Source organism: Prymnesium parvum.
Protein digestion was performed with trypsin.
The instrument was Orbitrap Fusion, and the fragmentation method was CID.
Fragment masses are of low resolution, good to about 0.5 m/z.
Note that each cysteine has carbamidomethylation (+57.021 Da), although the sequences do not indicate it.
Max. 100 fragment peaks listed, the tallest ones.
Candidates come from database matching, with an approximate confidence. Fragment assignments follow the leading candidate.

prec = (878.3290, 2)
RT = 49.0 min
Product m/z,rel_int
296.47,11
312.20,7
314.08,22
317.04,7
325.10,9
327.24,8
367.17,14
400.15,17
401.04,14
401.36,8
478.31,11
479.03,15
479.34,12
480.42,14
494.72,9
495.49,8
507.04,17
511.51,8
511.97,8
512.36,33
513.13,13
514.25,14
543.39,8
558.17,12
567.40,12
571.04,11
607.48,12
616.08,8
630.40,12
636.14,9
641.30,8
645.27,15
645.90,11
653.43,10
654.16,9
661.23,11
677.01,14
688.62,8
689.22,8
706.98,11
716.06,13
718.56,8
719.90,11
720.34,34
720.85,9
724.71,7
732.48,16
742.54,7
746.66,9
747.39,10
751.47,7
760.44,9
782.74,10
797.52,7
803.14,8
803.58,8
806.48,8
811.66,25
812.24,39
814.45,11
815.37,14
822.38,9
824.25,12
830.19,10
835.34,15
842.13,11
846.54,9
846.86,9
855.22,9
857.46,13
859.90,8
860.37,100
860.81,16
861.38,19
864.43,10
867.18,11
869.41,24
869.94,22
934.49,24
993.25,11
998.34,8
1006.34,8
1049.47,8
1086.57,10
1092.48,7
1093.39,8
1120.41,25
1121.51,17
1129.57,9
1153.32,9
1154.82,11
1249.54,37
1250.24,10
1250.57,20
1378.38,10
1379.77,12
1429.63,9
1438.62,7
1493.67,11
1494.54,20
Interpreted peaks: 507.04 is y4, 636.14 is y5, 822.38 is y7, 1429.63 is y12, 327.24 is b2, 806.48 is b6, 934.49 is b7, 1049.47 is b8, 1120.41 is b9, 1249.54 is b10, 1378.38 is b11, 1493.67 is b12, 812.24 is b13 2+, 689.22 is y6-H2O, 1092.48 is a9, 869.41 is prec-H2O 2+, 1121.51 is b9 isotope
Putative peptide: YYNIHDQDAEEDED
Confidence: 99%
Molecular formula: C73H98N18O33 | Calculated mass: 1754.6544 Da | Mass error: -6.2 ppm | Matched intensity: 20% | Backbone bonds with an ion: 9 of 13 | Protein's organism: Prymnesium parvum | Neutral mass: 1754.643 Da | Stretches of unproven order: N3-D6